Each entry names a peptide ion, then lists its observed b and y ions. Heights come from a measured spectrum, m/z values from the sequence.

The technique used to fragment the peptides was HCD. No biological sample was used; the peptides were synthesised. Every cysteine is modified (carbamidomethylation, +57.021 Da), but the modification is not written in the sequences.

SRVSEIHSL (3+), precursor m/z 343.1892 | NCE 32
<pre>
110.071	91 "imm. H"
132.102	26 "y1"
215.624	2 "b4^2+"
219.134	5 "y2"
244.140	100 "b2"
343.209	31 "b3"
356.193	33 "y3"
430.241	24 "b4"
469.277	8 "y4"
559.283	18 "b5"
598.320	2 "y5"
672.367	6 "b6"
</pre>

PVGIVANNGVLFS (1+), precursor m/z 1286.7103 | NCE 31
<pre>
197.128	15 "b2"
254.150	51 "b3"
367.234	100 "b4"
466.302	67 "b5"
537.340	45 "b6"
651.382	31 "b7"
765.425	14 "b8"
822.447	18 "b9"
921.515	25 "b10"
1034.599	21 "b11"
</pre>

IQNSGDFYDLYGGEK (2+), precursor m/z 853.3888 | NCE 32
<pre>
147.113	14 "y1"
242.150	100 "b2"
276.155	6 "y2"
333.177	16 "y3"
356.193	18 "b3"
390.198	83 "y4"
443.225	4 "b4"
553.262	76 "y5"
666.346	59 "y6"
781.373	52 "y7"
944.436	43 "y8"
1040.432	2 "b9"
1091.504	39 "y9"
1206.531	14 "y10"
1263.553	35 "y11"
1350.585	32 "y12"
1464.628	61 "y13"
</pre>

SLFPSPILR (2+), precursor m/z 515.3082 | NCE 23
<pre>
201.123	27 "b2"
341.716	27 "y6^2+"
348.192	24 "b3"
415.250	70 "y7^2+"
498.340	3 "y4"
585.372	4 "y5"
682.425	100 "y6"
829.493	18 "y7"
</pre>

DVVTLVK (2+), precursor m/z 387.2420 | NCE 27
<pre>
147.113	10 "y1"
215.103	25 "b2"
246.181	17 "y2"
280.194	1 "y5^2+"
314.171	1 "b3"
359.265	10 "y3"
460.313	30 "y4"
559.381	100 "y5"
658.450	6 "y6"
</pre>

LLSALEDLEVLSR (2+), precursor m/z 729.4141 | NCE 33
<pre>
175.119	11 "y1"
227.175	42 "b2"
262.151	12 "y2"
314.207	15 "b3"
375.235	14 "y3"
385.245	16 "b4"
474.303	18 "y4"
498.329	4 "b5"
537.295	2 "y9^2+"
603.346	24 "y5"
716.430	29 "y6"
742.398	4 "b7"
831.457	49 "y7"
960.500	84 "y8"
1073.584	47 "y9"
1144.621	26 "y10"
1231.653	100 "y11"
1344.737	3 "y12"
</pre>

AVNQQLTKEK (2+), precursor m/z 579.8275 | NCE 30
<pre>
147.113	14 "y1"
171.113	35 "b2"
276.155	15 "y2"
285.156	10 "b3"
404.250	9 "y3"
413.214	8 "b4"
437.753	6 "y7^2+"
494.775	100 "y8^2+"
505.298	19 "y4"
541.273	6 "b5"
544.309	23 "y9^2+"
618.382	18 "y5"
654.357	6 "b6"
746.441	23 "y6"
874.499	21 "y7"
988.542	61 "y8"
1012.542	8 "b9"
</pre>

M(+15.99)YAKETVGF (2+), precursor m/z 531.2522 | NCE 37
<pre>
166.086	100 "y1"
223.108	74 "y2"
311.106	25 "b2"
322.176	2 "y3"
370.668	2 "b6^2+"
382.143	24 "b3"
423.224	2 "y4"
510.238	3 "b4"
552.266	1 "y5"
639.281	9 "b5"
680.361	6 "y6"
740.328	16 "b6"
751.398	9 "y7"
839.397	2 "b7"
896.418	2 "b8"
914.462	2 "y8"
</pre>

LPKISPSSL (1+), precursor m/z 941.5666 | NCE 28
<pre>
211.144	9 "b2"
306.166	2 "y3"
339.239	38 "b3"
403.219	24 "y4"
452.323	55 "b4"
490.251	30 "y5"
539.355	100 "b5"
603.335	7 "y6"
636.408	4 "b6"
723.440	8 "b7"
731.430	29 "y7"
810.472	21 "b8"
828.483	32 "y8"
</pre>

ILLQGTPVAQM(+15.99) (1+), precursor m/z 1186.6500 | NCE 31
<pre>
166.053	10 "y1"
227.175	8 "b2"
294.112	14 "y2"
340.259	3 "b3"
365.149	21 "y3"
561.270	100 "y5"
626.387	6 "b6"
662.318	5 "y6"
719.339	3 "y7"
822.508	2 "b8"
</pre>

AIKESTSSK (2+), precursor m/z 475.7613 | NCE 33
<pre>
147.113	28 "y1"
185.128	12 "b2"
234.145	11 "y2"
313.223	1 "b3"
321.177	8 "y3"
383.701	58 "y7^2+"
422.225	8 "y4"
440.243	16 "y8^2+"
442.266	5 "b4"
509.257	31 "y5"
529.298	2 "b5"
638.299	69 "y6"
766.394	100 "y7"
879.478	3 "y8"
</pre>